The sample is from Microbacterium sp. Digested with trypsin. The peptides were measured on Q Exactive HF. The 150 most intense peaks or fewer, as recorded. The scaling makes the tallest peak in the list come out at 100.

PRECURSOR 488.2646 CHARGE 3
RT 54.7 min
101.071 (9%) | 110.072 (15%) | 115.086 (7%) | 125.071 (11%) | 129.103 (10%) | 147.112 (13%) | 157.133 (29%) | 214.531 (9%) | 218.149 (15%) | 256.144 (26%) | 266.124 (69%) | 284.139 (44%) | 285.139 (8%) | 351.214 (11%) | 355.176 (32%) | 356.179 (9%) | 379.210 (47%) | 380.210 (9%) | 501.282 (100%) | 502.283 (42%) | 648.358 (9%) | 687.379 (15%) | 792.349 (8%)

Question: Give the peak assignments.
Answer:
- 147.112: y1 +K
- 218.149: y2 +A
- 501.282: y4 +PW
- 687.379: y6 +SV
- 266.124: b3 +AGH
- 379.210: b4 +I
- 129.103: y1-H2O
- 101.071: a2
- 351.214: a4
- 256.144: int(PW-CO)
- 284.139: int(PW)
- 355.176: int(PWA)
- 110.072: immonium H
- 285.139: int(PW) iso1
- 356.179: int(PWA) iso1
- 380.210: b4 iso1
- 502.283: y4 iso1

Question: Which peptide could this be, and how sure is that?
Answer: AGHIPTAQSVPWAK (confident, 99%)

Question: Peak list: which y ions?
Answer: y1, y2, y4 and y6.

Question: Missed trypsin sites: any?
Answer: No site was missed.

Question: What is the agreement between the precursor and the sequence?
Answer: Referenced to the computed m/z of 488.2649, the error is -0.6 ppm.